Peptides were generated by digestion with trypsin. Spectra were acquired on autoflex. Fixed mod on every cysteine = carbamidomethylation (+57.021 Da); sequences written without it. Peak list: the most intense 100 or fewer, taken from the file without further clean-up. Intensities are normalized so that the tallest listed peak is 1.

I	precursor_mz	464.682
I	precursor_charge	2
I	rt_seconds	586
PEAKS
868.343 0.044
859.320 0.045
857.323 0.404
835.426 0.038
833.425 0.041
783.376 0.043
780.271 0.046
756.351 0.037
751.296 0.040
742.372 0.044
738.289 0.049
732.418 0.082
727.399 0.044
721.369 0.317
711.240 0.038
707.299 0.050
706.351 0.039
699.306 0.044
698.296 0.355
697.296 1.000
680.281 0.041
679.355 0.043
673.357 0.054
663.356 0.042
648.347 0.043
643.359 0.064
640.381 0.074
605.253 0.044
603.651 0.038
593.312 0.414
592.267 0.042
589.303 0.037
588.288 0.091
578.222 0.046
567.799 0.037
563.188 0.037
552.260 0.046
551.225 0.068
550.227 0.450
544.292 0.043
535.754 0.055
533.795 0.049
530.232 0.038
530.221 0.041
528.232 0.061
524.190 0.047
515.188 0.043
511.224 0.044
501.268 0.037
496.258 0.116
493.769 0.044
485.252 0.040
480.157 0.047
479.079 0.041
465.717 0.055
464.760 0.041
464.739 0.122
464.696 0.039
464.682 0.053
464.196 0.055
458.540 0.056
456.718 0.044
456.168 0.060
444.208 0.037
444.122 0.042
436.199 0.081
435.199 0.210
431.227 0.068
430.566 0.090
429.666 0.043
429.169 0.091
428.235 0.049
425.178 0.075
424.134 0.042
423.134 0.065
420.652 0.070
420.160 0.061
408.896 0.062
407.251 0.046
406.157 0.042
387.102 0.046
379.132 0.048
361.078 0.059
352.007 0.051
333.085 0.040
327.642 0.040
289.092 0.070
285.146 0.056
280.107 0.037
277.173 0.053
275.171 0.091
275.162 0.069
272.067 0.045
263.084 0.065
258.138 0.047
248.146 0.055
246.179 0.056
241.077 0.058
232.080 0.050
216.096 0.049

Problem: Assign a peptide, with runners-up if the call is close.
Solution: ACFDCGAK (very strong, 98%)

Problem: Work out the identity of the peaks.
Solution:
y(6)	697.30
y(5)	550.23
y(7)	857.32
y(6) isotope	698.30
y(4)	435.20
y(3)	275.17
y(7)^2	429.17
y(4) isotope	436.20
y(7)-NH3^2	420.65
y(5) isotope	551.23
CFD internal	423.13
y(7)-H2O^2	420.16
p-NH3^2	456.17
p^2	464.68
b(2)	232.08
FDCG internal	480.16
y(6)-NH3	680.28
DCG internal	333.09

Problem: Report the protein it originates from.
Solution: ADP-ribosylation factor GTPase-activating protein 2 (ARFGAP2, Q8N6H7), residues 25 to 32.

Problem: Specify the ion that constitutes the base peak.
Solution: mz=697.296; ion=y(6); description=the last 6 residues (FDCGAK), charge 1+

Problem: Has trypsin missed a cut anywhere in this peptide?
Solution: Zero missed sites.

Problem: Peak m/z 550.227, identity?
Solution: m/z 550.227: y(5), the last 5 residues (DCGAK), charge 1+.